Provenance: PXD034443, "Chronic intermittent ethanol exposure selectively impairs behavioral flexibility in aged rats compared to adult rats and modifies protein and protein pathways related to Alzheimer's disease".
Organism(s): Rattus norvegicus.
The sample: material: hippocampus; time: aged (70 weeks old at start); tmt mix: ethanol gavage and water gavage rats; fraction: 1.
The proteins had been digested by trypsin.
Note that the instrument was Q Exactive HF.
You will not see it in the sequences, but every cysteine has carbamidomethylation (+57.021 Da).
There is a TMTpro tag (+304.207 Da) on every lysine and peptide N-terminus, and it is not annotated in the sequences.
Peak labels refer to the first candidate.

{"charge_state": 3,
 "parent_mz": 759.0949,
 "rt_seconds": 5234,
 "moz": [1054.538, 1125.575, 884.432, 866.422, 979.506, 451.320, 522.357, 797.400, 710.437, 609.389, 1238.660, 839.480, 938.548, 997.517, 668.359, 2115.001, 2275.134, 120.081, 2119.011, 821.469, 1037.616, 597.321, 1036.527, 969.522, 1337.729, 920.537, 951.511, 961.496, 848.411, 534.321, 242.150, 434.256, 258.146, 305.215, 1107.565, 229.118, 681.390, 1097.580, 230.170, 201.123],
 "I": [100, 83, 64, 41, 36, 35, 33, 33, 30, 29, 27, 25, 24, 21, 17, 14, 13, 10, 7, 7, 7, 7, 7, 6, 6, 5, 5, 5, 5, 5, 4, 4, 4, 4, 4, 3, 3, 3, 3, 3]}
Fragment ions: y1 +K at 451.32, y2 +A at 522.36, y3 +S at 609.39, y4 +T at 710.44, y5 +E at 839.48, y6 +V at 938.55, y7 +V at 1037.62, b1 +E at 434.26, b2 +Y at 597.32, b3 +A at 668.36, b4 +E at 797.40, b5 +S at 884.43, b6 +I at 997.52, b7 +G at 1054.54, b8 +A at 1125.58, b9 +L at 1238.66, b10 +V at 1337.73, y5-H2O at 821.47, y6-H2O at 920.54, b5-H2O at 866.42, b6-H2O at 979.51, b7-H2O at 1036.53, b8-H2O at 1107.57, a6 at 969.52, a8 at 1097.58, internal-SI at 201.12, internal-VE at 229.12, internal-IGA at 242.15, internal-SIG at 258.15, whole tag at 305.22
Proposed sequence: EYAESIGALVVETSAK (0.99)
Theoretical neutral mass: 2274.2604 Da | Precursor mass error: +1.1 ppm | Share of listed intensity explained: 91% | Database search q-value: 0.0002 | Protein match: Ras-related protein Rab-31 (Rab31, Q6GQP4) | Organism: Rattus norvegicus